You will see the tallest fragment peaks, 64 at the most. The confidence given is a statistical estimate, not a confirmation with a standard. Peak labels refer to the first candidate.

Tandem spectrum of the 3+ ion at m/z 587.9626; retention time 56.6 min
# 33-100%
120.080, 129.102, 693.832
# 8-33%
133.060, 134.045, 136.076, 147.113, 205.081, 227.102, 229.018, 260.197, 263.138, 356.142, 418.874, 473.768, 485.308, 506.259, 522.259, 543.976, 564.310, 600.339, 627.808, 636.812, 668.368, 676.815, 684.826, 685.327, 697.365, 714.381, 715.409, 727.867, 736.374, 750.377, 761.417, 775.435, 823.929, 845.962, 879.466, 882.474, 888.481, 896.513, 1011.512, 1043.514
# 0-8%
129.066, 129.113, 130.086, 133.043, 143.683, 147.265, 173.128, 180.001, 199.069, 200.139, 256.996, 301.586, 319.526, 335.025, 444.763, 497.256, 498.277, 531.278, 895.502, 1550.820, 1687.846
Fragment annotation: 120.080 -> immonium F, 129.113 -> immonium R, 263.138 -> y2, 522.259 -> b9^2, 627.808 -> b11-H2O^2, 636.812 -> b11^2, 684.826 -> b12-H2O^2, 685.327 -> b12-NH3^2, 693.832 -> b12^2, 750.377 -> b13^2, 1043.514 -> b9
Top hit: KEREQLGSDQTNLFP
Certainty: 0.90
Alternatives: none
Mods: none | Monoisotopic mass: 1760.8693 Da | Precursor mass error: -1.9 ppm | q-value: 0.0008 | From protein: Late secretory pathway protein AVL9 homolog (AVL9, Q8NBF6) | Measured neutral mass: 1760.866 Da

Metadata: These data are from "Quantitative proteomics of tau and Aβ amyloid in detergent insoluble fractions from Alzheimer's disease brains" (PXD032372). Taxon: Homo sapiens. Sample details: material: frontal cortex; clinical group: Alzheimer's disease. The protein sample was treated with Lys-N for digestion. The measurements used Orbitrap Eclipse as the mass spectrometer and HCD for fragmentation.